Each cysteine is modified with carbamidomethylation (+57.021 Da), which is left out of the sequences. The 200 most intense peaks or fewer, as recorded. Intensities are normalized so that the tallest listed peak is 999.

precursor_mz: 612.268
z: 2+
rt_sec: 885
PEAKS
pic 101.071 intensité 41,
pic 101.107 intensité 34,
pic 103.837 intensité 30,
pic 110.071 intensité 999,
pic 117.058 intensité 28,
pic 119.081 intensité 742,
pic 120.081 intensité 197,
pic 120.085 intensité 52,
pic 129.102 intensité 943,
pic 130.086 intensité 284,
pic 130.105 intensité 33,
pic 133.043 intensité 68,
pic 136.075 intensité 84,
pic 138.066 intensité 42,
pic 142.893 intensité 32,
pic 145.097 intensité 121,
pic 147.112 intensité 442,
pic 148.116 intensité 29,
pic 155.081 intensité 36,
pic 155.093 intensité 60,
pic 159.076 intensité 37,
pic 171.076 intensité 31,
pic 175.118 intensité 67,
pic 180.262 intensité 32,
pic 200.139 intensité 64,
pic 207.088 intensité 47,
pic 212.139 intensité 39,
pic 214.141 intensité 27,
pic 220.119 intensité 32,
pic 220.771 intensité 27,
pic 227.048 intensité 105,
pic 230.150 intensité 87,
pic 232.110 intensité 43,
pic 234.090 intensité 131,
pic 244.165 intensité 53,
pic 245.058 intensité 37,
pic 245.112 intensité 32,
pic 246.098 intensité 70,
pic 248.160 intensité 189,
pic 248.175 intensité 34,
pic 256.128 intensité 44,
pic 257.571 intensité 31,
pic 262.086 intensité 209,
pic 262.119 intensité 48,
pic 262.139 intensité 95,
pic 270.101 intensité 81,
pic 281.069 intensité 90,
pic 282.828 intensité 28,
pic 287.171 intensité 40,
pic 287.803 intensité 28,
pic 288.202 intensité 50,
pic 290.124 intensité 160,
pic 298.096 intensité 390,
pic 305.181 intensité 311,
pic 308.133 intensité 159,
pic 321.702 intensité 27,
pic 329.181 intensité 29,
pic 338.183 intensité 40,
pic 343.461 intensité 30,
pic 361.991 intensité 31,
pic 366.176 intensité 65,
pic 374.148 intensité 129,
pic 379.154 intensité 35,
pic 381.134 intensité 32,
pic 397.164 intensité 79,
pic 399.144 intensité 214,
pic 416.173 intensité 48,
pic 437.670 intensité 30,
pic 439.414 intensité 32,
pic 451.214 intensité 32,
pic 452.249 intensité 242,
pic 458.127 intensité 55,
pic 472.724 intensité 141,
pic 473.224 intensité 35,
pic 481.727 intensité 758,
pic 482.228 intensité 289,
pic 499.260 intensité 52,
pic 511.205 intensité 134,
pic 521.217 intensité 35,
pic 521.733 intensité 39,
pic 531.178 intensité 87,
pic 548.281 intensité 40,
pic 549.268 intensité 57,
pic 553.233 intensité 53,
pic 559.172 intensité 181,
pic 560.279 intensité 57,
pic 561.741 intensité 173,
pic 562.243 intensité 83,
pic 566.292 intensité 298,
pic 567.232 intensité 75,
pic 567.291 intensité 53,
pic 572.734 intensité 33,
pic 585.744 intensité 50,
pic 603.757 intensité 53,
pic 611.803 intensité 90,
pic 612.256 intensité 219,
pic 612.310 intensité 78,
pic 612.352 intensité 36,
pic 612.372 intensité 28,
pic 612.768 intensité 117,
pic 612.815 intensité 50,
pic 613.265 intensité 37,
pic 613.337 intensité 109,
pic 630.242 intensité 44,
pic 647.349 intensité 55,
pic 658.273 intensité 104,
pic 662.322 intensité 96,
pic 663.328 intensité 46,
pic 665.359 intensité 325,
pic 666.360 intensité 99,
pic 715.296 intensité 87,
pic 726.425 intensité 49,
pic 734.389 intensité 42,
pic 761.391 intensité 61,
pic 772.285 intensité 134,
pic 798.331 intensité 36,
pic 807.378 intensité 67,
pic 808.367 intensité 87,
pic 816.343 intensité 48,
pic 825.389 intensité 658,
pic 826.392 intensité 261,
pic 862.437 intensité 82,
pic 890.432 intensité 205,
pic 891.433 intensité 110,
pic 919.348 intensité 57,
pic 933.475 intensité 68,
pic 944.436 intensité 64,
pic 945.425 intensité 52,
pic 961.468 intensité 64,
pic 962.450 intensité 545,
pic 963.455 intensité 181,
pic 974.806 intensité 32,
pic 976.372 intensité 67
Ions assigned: 147.112 -> y1; 248.160 -> y2; 305.181 -> y3; 452.249 -> y4; 566.292 -> y5; 665.359 -> y6; 825.389 -> y7; 962.450 -> y8; 481.727 -> y8(2+); 561.741 -> y9(2+); 262.086 -> b2; 399.144 -> b3; 559.172 -> b4; 772.285 -> b6; 919.348 -> b7; 976.372 -> b8; 129.102 -> y1-H2O; 130.086 -> y1-NH3; 230.150 -> y2-H2O; 287.171 -> y3-H2O; 548.281 -> y5-H2O; 549.268 -> y5-NH3; 647.349 -> y6-H2O; 807.378 -> y7-H2O; 808.367 -> y7-NH3; 944.436 -> y8-H2O; 945.425 -> y8-NH3; 472.724 -> y8-H2O(2+); 553.233 -> y9-NH3(2+); 381.134 -> b3-H2O; 234.090 -> a2; 531.178 -> a4; 603.757 -> parent-NH3(2+); 159.076 -> GT internal; 262.119 -> NF internal; 270.101 -> CH-CO internal; 298.096 -> CH internal; 374.148 -> CVN internal; 397.164 -> HCV internal; 458.127 -> CHC internal; 511.205 -> HCVN internal; 521.217 -> CVNF internal; 101.107 -> imm K; 110.071 -> imm H; 120.081 -> imm F; 133.043 -> imm C(cam); 130.105 -> y1-H2O M+1; 148.116 -> y1 M+1; 473.224 -> y8-H2O(2+) M+1; 482.228 -> y8(2+) M+1; 562.243 -> y9(2+) M+1; 567.291 -> y5 M+1; 666.360 -> y6 M+1; 826.392 -> y7 M+1; 963.455 -> y8 M+1
Match: TCHCVNFGTK, probability 99%
Monoisotopic mass: 1222.5223 Da | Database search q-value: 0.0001 | From protein: Cysteine and glycine-rich protein 1-like (LOC116306377, A0A6P8IYN5) | Observed mass: 1222.521 Da

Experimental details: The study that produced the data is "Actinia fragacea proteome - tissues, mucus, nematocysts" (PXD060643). The sample was taken from Actinia fragacea. The sample: material: nematocysts; extract: SDT buffer protein extract, trypsin digest. Proteins were subjected to digestion with trypsin. The measurements were made on Q Exactive HF.